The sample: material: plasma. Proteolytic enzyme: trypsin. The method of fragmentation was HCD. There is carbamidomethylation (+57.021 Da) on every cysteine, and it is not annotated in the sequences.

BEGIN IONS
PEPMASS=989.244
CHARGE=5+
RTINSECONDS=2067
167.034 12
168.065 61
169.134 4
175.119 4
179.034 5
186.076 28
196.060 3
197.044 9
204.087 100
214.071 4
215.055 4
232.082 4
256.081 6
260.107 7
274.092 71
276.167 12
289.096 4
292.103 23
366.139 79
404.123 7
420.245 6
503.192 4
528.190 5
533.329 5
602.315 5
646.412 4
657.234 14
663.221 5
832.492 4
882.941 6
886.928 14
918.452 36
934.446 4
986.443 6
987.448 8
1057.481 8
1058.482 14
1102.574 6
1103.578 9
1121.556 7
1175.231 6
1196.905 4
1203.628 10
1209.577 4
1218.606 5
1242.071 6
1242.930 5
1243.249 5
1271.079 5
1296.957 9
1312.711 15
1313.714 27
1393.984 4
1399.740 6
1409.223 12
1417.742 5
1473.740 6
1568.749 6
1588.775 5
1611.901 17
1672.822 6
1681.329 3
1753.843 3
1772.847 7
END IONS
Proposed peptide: no confident match
Neutral mass: 4941.184 Da